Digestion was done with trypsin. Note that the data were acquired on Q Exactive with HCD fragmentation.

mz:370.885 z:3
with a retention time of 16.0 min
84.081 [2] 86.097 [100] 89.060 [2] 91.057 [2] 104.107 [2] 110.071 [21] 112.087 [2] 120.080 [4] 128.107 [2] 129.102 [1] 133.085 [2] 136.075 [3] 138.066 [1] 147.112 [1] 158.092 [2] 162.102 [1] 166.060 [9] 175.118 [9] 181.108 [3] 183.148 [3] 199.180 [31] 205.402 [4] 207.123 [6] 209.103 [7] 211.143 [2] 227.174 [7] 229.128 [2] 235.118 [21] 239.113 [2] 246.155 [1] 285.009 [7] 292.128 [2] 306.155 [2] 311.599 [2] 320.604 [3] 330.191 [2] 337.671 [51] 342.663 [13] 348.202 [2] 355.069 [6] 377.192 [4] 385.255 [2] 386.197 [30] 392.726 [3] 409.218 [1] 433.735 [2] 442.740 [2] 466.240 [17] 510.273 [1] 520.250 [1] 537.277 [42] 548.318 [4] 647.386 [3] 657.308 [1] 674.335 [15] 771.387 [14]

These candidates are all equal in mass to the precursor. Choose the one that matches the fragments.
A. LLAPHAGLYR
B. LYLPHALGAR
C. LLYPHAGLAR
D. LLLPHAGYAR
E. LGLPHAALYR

Answer: D, LLLPHAGYAR. The matched b and y ions number 3 for A, 3 for B, 5 for C, 11 for D and 1 for E.

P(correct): 0.99
Peak annotations: 86.097 [Imm-L/I], 110.071 [Imm-H], 112.087 [Imm-R-NH3], 136.075 [Imm-Y], 158.092 [y1-NH3], 175.118 [y1], 181.108 [int. HA-CO], 183.148 [int. LP-CO], 199.180 [a2], 207.123 [int. PH-CO], 209.103 [int. HA], 211.143 [int. LP], 227.174 [b2], 229.128 [y2-NH3], 235.118 [int. PH], 246.155 [y2], 292.128 [int. AGY], 306.155 [int. PHA], 337.671 [y6(2+)], 348.202 [int. LPH], 386.197 [y7(2+)], 409.218 [y3], 442.740 [y8(2+)], 466.240 [y4], 520.250 [y5-NH3], 537.277 [y5], 657.308 [y6-NH3], 674.335 [y6], 771.387 [y7]